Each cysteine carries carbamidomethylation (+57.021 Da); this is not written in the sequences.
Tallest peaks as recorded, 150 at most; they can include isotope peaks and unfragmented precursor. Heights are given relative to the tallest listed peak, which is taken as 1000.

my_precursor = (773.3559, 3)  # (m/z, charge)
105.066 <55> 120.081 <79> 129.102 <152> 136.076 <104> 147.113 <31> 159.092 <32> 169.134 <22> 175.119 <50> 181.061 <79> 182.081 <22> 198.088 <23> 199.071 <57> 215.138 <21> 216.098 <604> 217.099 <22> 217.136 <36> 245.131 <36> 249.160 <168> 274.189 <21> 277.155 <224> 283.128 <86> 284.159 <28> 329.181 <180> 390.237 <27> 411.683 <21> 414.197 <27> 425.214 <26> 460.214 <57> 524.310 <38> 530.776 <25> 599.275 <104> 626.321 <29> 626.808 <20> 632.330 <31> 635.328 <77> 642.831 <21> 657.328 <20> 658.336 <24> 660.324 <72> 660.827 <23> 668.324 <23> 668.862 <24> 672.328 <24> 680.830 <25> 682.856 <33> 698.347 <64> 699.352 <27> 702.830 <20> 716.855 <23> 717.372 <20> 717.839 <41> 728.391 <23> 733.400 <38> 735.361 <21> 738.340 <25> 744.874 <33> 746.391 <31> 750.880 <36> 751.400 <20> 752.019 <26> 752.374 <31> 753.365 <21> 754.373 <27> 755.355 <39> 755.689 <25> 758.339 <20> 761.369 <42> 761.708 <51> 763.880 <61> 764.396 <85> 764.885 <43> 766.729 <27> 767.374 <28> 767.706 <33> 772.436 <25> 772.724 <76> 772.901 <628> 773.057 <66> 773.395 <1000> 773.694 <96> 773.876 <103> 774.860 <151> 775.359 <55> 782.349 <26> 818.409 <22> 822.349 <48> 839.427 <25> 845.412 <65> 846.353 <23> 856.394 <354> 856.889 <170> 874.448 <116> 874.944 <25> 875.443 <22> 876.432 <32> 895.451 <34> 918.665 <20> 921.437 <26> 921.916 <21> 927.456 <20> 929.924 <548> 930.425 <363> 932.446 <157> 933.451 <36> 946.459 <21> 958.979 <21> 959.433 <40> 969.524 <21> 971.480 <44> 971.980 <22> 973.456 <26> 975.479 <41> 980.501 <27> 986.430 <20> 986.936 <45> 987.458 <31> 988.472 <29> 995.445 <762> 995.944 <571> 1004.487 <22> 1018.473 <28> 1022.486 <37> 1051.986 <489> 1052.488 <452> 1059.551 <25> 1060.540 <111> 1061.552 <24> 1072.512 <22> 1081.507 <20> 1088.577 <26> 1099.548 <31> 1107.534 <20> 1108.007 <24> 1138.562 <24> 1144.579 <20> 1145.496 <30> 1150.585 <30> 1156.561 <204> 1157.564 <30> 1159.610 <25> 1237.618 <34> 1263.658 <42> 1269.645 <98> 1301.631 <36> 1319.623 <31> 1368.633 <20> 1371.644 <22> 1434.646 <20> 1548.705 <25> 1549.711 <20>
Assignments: y1 175.12 | y3 425.21 | y5 599.28 | y6 698.35 | y7 845.41 | y8 932.45 | y9 1060.54 | y9^2 530.78 | y10 1159.61 | y11^2 660.32 | y12^2 717.84 | y13 1548.71 | y14^2 856.39 | y15^2 929.92 | y16^2 995.45 | y17^2 1051.99 | b2 216.10 | b3 329.18 | y11-H2O 1301.63 | y16-H2O^2 986.43 | y16-NH3^2 986.94 | b2-H2O 198.09 | b2-NH3 199.07 | internal-IM-CO 217.14 | internal-IM 245.13 | imm F 120.08 | imm Y 136.08 | b2 isotope 217.10 | y11^2 isotope 660.83 | y6 isotope 699.35 | y14^2 isotope 856.89 | y15^2 isotope 930.43 | y8 isotope 933.45 | y16^2 isotope 995.94 | y17^2 isotope 1052.49 | y9 isotope 1061.55 | y13 isotope 1549.71
Suggested sequence: SQIMFYNDCVKSFVSSYSR (prob. 0.99)
PTMs: only the fixed ones
Theoretical neutral mass: 2317.0507 Da
Error: -2.1 ppm
Share of listed intensity explained: 49%
Cleavages seen: 15 of 18
Residues the ladder does not order: S1-Q2, Y17-S18

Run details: Sample conditions: run type: standard. The fragments were produced by HCD. Origin: chemical peptide synthesis.